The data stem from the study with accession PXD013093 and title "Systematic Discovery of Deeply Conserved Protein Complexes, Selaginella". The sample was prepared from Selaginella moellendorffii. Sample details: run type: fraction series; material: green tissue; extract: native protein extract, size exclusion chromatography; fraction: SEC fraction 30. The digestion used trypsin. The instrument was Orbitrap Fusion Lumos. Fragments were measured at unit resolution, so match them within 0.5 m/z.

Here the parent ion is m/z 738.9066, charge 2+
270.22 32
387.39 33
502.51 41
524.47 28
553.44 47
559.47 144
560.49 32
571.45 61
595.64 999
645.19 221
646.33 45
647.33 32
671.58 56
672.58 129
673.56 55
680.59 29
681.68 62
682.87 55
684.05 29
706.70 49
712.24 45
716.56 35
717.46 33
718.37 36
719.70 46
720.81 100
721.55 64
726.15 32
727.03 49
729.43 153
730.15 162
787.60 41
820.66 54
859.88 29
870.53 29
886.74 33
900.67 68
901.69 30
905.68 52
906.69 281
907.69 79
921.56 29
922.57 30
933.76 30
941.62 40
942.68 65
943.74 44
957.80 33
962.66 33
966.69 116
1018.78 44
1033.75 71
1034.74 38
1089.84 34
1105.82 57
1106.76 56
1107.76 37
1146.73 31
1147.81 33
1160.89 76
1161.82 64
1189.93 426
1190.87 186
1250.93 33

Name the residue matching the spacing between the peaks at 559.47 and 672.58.
The step is 113.11; leucine or isoleucine (L/I) has residue mass 113.08 and matches it.

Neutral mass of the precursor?
1475.799 Da, obtained as 2 × (m/z − 1.00728).

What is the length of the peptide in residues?
Number of residues: 14.

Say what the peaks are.
y3 387.39, y4 502.51, y5 559.47, y6 672.58, y8 906.69, y11 1189.93, y11 2+ 595.64, y12 2+ 645.19, b6 571.45, b6-H2O 553.44, b7-H2O 716.56, b8-H2O 787.60, b9-H2O 900.67, prec-H2O 2+ 730.15, y5 isotope 560.49, y6 isotope 673.56, b9-H2O isotope 901.69, y8 isotope 907.69, y11 isotope 1190.87

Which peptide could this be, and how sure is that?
{"TSVPSVYAIGDVIR": 0.99}

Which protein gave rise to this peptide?
Dihydrolipoyl dehydrogenase (SELMODRAFT_445122, D8SFW3), residues 347 to 360; number of other genes with the same peptide: 1.

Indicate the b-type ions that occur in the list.
b6.

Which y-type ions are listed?
y3, y4, y5, y6, y8, y11 and y12.

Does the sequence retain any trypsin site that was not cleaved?
Missed cleavages: none.